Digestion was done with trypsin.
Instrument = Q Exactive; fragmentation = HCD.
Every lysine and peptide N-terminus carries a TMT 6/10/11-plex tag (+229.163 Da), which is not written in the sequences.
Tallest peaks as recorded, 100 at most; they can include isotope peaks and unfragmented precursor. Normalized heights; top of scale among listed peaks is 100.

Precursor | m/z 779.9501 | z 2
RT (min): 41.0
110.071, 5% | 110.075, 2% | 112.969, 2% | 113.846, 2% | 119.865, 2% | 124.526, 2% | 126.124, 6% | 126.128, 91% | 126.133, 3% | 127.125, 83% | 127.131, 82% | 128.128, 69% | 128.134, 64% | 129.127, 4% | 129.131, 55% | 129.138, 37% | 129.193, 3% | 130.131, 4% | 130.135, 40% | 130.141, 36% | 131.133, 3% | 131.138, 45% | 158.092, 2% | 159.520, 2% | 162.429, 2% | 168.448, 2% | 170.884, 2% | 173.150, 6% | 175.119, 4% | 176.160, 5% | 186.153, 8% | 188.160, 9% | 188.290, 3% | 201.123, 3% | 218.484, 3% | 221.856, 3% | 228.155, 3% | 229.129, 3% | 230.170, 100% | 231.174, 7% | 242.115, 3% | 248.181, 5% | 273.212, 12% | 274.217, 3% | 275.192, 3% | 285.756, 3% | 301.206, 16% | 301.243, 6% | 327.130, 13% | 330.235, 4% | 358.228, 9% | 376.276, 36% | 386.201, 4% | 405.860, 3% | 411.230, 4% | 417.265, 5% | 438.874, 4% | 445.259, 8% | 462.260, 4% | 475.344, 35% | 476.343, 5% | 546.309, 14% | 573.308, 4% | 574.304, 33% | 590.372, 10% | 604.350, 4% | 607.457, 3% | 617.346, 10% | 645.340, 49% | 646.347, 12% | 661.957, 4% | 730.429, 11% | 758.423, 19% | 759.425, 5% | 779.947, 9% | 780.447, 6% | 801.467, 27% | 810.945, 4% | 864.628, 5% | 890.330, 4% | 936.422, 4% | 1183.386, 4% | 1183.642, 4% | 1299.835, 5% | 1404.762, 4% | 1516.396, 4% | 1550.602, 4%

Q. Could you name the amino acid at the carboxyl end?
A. Lysine (K)

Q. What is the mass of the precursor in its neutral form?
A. It is 1557.886 Da, since (m/z − 1.00728) × 2 gives that value.

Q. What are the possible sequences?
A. AGSEALPNDVK
Certainty: secure, 99%

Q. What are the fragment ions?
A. 376.28 is y1 | 475.34 is y2 | 590.37 is y3 | 801.47 is y5 | 301.21 is b1 | 358.23 is b2 | 445.26 is b3 | 574.30 is b4 | 645.34 is b5 | 758.42 is b6 | 1183.64 is y9-H2O | 273.21 is a1 | 330.24 is a2 | 417.27 is a3 | 546.31 is a4 | 617.35 is a5 | 730.43 is a6 | 779.95 is prec^2+ | 327.13 is internal PND | 230.17 is tag ion | 126.12 is reporter ion | 126.13 is reporter ion | 126.13 is reporter ion | 127.13 is reporter ion | 127.13 is reporter ion | 128.13 is reporter ion | 128.13 is reporter ion | 129.13 is reporter ion | 129.13 is reporter ion | 129.14 is reporter ion | 130.13 is reporter ion | 130.14 is reporter ion | 130.14 is reporter ion | 131.13 is reporter ion | 131.14 is reporter ion | 231.17 is tag ion isotope | 274.22 is a1 isotope | 476.34 is y2 isotope | 646.35 is b5 isotope | 759.43 is b6 isotope | 780.45 is prec^2+ isotope

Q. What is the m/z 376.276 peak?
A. The ion at m/z 376.276 is y1, corresponding to the last residue (K), charge 1+.

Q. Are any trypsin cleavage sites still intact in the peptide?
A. Missed cleavages: none.

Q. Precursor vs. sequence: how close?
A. The error is +5.7 ppm, given a calculated m/z of 779.9457.